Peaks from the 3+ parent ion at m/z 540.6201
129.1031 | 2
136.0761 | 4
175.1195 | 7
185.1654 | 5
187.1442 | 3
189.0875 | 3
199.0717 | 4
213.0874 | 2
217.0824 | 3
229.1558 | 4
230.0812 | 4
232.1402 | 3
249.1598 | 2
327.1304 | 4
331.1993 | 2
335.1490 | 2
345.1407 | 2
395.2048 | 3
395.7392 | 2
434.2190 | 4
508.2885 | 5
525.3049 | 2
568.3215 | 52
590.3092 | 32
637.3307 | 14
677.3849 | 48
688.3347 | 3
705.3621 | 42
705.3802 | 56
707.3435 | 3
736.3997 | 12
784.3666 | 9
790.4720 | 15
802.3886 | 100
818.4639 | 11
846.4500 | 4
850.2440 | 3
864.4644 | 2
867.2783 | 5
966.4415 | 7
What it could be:
1. NRPSLHIPN[Deamidated]GVC[Carbamidomethyl]VR - 0.85
2. none of these - 0.15
Chemical formula: C68H114N24O20S; Precursor mass error: +1.4 ppm; Bonds covered: 6 of 13; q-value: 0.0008
Annotation: y1 (175.1195); internal-PN[Deamidated] (213.0874); y3 (434.2190); b5 (568.3215); y5 (590.3092); a6 (677.3849); b6 (705.3802); a7 (790.4720); y7 (802.3886); b7 (818.4639)

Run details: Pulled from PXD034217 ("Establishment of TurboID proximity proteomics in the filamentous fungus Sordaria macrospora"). The sample originates from Sordaria macrospora. Conditions of this sample: material: mycelium; medium: Sordaria Westergaard's medium with 50 nM biotin and 40 mg/L arginine; time: 4 days growth; treatment: biotin boost 10 µM, 30 min; extract: biotin affinity purification (Strep-Tactin). Digestion protease: trypsin. Analysis was carried out on Q Exactive HF. The peak lists were processed by MaxQuant, which moves fragments of known charge to their 1+ m/z.